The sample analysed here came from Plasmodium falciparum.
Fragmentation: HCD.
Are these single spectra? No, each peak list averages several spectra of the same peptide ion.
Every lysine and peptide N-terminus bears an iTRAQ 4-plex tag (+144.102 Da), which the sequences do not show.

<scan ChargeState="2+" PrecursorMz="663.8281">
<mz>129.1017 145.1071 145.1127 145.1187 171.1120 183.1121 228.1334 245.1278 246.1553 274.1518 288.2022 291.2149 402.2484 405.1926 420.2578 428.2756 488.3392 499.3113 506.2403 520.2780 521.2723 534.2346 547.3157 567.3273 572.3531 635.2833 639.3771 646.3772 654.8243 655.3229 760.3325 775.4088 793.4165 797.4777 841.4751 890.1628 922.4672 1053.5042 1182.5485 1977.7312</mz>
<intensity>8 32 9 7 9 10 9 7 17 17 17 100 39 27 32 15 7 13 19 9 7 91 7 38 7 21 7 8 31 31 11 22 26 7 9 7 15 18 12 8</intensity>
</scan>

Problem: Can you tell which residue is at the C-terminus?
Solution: The residue is lysine (K).

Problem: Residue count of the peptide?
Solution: 8 residues in total.

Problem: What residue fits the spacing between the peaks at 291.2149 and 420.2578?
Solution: Gap of 129.0429 observed, consistent with residue mass 129.0426 for glutamate (E).

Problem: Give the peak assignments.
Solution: 291.2149 [y1 +K]; 420.2578 [y2 +E]; 567.3273 [y3 +F]; 793.4165 [y5 +EP]; 922.4672 [y6 +E]; 1053.5042 [y7 +M]; 274.1518 [b1 +E]; 405.1926 [b2 +M]; 534.2346 [b3 +E]; 760.3325 [b5 +EP]; 402.2484 [y2-18]; 646.3772 [y4-18]; 775.4088 [y5-18]; 246.1553 [a1]; 506.2403 [a3]; 654.8243 [parent-18^2]; 245.1278 [int(PF)]; 145.1071 [intact tag]; 655.3229 [parent-18^2 iso1]

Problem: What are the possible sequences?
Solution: EMEEPFEK, almost certain, 98%

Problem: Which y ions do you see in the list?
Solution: y1, y2, y3, y5, y6 and y7.

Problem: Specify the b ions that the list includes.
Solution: b1, b2, b3 and b5.